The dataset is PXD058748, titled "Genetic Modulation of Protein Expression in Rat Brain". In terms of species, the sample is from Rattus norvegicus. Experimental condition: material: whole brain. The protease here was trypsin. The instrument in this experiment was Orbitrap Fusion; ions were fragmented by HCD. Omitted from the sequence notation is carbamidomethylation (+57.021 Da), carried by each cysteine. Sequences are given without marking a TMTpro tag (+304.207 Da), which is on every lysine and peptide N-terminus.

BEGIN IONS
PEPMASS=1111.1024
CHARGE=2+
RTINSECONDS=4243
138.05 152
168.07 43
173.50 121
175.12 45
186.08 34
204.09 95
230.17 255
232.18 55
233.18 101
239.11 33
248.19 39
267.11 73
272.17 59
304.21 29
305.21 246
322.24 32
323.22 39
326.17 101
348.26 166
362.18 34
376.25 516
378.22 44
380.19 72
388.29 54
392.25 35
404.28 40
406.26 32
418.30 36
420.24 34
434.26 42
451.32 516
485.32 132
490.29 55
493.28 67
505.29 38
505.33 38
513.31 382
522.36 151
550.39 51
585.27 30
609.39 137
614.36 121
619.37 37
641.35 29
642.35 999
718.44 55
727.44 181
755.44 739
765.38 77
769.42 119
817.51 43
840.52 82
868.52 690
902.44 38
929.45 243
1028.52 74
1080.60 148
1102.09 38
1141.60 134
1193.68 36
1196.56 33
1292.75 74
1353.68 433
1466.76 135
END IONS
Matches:
- AHEILPDLVCCSAK - very strong, 99%
PTMs: only the fixed ones | Elemental formula: C84[13C]14H163N21[15N]4O28S2 | Theoretical neutral mass: 2220.1892 Da | Error: +0.5 ppm | Bond coverage: 12 of 13 | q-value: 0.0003 | Protein match: T-complex protein 1 subunit theta (Cct8, D4ACB8) | Location: 139-152 | Measured neutral mass: 2220.190 Da | Order taken from the database: P6-D7
Explained peaks: int(HE-CO) 239.11 | int(HE) 267.11 | tag ion 305.21 | int(LPD) 326.17 | a1 348.26 | int(HEI-H2O) 362.18 | b1 376.25 | int(HEI) 380.19 | y1 451.32 | a2 485.32 | int(HEIL) 493.28 | y2-NH3 505.33 | b2 513.31 | y2 522.36 | int(PDLVC) 585.27 | y3 609.39 | a3 614.36 | b3 642.35 | a4 727.44 | b4 755.44 | y4 769.42 | a5 840.52 | b5 868.52 | y5 929.45 | y6 1028.52 | b7 1080.60 | prec-H2O++ 1102.09 | y7 1141.60 | b8 1193.68 | b9 1292.75 | y9 1353.68 | y10 1466.76